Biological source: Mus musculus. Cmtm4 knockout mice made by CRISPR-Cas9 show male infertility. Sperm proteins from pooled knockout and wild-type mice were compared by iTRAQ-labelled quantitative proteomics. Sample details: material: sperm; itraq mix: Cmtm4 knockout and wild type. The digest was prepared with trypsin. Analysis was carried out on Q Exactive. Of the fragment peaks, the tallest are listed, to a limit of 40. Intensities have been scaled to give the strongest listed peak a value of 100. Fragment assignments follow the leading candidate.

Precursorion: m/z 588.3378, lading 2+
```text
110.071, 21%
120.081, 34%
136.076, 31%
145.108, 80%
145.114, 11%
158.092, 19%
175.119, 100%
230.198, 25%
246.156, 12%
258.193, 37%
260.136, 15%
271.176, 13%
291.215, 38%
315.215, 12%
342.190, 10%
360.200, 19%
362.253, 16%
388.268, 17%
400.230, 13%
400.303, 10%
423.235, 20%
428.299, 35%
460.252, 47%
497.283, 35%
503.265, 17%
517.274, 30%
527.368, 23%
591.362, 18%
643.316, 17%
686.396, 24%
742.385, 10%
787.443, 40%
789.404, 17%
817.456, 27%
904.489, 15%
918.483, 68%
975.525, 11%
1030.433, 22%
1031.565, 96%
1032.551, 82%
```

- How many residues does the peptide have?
  A total of 10 residues.

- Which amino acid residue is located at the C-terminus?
  Arginine, written R.

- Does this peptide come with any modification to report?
  Yes, it is modified: an iTRAQ 4-plex tag on the N-terminus.

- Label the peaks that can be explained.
  175.119 = y1+; 145.108 = cleaved tag; 918.483 = y9+; 787.443 = y8+; 258.193 = b1+; 230.198 = a1+; 686.396 = y7+; 158.092 = y1-NH3+; 789.404 = b7+; 271.176 = y2-NH3+

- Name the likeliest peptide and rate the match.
  1. [iTRAQ4plex]-LMTGAGNVLR, 99%

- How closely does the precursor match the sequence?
  The calculated m/z equals 588.3380; accordingly, the error equals -0.3 ppm.

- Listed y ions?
  y1, y7, y8 and y9.

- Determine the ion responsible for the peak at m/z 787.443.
  The identity of the m/z 787.443 peak is y8+: the last 8 residues (TGAGNVLR), charge 1+.

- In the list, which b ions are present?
  b1 and b7.